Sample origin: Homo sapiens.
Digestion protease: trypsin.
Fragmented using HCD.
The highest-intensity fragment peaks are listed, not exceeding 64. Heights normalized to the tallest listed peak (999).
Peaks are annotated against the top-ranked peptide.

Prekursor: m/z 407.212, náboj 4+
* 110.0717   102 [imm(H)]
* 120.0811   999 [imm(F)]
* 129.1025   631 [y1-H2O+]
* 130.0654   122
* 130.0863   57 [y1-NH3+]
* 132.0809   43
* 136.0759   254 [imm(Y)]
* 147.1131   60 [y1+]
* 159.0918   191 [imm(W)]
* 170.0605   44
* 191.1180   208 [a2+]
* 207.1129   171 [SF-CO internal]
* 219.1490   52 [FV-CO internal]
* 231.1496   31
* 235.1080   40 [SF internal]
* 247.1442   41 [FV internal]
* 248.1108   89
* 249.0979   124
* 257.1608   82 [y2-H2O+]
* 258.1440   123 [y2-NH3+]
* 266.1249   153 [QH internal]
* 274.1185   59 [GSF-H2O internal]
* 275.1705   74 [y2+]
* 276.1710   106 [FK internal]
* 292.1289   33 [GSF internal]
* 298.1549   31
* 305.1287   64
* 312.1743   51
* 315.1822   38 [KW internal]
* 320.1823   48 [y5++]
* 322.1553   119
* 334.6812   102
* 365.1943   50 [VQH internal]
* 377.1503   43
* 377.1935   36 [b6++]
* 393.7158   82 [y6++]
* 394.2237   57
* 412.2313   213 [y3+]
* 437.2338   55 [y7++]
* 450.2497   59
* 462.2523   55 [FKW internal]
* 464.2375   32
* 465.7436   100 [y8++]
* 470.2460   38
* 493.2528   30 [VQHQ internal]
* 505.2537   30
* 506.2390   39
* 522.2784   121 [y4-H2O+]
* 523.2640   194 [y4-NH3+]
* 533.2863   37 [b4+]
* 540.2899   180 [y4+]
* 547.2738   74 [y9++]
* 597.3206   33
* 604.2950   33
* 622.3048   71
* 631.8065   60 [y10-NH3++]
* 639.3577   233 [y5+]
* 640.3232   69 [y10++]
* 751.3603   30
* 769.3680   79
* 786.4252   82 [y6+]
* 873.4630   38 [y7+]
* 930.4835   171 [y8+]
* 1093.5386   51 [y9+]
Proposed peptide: AFKWYGSFVQHQK (99%)
PTMs: none | Formula: C79H108N20O18 | Cleavages seen: 10 of 12 | Organism: Homo sapiens | Observed mass: 1624.819 Da